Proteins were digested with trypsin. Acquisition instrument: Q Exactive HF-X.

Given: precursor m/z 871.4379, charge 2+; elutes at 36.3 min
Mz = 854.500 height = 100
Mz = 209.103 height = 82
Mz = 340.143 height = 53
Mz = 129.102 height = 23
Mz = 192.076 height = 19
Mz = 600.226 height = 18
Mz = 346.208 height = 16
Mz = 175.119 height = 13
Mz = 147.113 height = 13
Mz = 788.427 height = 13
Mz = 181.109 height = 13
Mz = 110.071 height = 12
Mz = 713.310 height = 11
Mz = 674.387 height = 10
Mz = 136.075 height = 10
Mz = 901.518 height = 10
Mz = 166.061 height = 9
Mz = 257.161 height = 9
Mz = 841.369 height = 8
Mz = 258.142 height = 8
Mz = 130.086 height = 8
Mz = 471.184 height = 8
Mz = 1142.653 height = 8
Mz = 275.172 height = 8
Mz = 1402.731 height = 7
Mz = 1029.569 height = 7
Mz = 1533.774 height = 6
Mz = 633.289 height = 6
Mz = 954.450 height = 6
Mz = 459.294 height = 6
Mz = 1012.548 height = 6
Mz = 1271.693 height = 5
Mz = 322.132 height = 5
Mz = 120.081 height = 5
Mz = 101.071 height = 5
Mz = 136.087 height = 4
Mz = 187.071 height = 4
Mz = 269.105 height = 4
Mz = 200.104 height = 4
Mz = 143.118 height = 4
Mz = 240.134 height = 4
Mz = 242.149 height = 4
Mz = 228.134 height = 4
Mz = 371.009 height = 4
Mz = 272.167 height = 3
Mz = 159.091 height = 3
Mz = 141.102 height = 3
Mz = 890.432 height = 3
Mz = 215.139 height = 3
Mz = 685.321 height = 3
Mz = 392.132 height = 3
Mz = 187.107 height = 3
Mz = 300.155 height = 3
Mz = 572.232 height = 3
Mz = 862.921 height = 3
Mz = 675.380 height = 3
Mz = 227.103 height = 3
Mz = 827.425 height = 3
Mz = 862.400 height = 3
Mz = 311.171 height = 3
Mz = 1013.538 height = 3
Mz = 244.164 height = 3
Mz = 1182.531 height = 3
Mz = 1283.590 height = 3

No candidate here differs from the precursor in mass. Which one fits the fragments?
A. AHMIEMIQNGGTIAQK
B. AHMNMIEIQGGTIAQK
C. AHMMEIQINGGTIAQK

Choose C, AHMMEIQINGGTIAQK.

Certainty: firm
Assignments:
| m/z | ion |
|---|---|
| 101.071 | Imm-Q |
| 110.071 | Imm-H |
| 129.102 | y1-H2O |
| 130.086 | y1-NH3 |
| 147.113 | y1 |
| 181.109 | a2 |
| 200.104 | int. AQ |
| 209.103 | b2 |
| 215.139 | int. TI |
| 228.134 | int. IN |
| 242.149 | int. IQ |
| 257.161 | y2-H2O |
| 258.142 | y2-NH3 |
| 269.105 | int. HM |
| 275.172 | y2 |
| 322.132 | b3-H2O |
| 340.143 | b3 |
| 346.208 | y3 |
| 392.132 | int. MME |
| 459.294 | y4 |
| 471.184 | b4 |
| 572.232 | a5 |
| 600.226 | b5 |
| 633.289 | b12-H2O^2 |
| 674.387 | y7 |
| 713.310 | b6 |
| 788.427 | y8 |
| 841.369 | b7 |
| 862.921 | parent-NH3^2 |
| 901.518 | y9 |
| 954.450 | b8 |
| 1012.548 | y10-NH3 |
| 1029.569 | y10 |
| 1142.653 | y11 |
| 1182.531 | b11 |
| 1271.693 | y12 |
| 1283.590 | b12 |
| 1402.731 | y13 |
| 1533.774 | y14 |